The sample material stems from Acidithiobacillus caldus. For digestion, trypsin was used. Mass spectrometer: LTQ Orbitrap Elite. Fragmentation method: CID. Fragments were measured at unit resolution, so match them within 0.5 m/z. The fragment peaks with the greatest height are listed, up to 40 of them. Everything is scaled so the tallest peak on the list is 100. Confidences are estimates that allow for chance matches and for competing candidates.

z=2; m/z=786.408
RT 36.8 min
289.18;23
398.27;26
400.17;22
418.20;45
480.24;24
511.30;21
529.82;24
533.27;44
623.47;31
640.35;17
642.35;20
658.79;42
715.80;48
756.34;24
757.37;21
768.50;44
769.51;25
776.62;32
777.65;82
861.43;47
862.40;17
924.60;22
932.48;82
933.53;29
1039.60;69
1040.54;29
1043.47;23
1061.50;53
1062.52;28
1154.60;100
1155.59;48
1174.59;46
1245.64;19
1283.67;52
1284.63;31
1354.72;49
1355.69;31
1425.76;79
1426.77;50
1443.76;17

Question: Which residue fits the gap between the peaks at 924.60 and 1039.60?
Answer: Gap 115.00: aspartate (D), residue mass 115.03.

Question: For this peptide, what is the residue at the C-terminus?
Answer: K (lysine).

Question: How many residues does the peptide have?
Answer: A total of 16 residues.

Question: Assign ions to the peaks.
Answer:
* 289.18 = y3
* 418.20 = y4
* 533.27 = y5
* 861.43 = y8
* 932.48 = y9
* 1061.50 = y10
* 1174.59 = y11
* 1245.64 = y12
* 623.47 = y12 2+
* 658.79 = y13 2+
* 715.80 = y14 2+
* 398.27 = b5
* 511.30 = b6
* 640.35 = b7
* 768.50 = b9
* 924.60 = b10
* 1039.60 = b11
* 1154.60 = b12
* 1283.67 = b13
* 642.35 = b13 2+
* 1354.72 = b14
* 1425.76 = b15
* 400.17 = y4-H2O
* 1043.47 = y10-H2O
* 777.65 = precursor-H2O 2+
* 769.51 = b9 iso1
* 862.40 = y8 iso1
* 933.53 = y9 iso1
* 1040.54 = b11 iso1
* 1062.52 = y10 iso1
* 1155.59 = b12 iso1
* 1284.63 = b13 iso1
* 1355.69 = b14 iso1
* 1426.77 = b15 iso1

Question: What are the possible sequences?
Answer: AALAALEAGRDDEAAK
Assignment confidence: high, 99%
Other possibilities: nothing close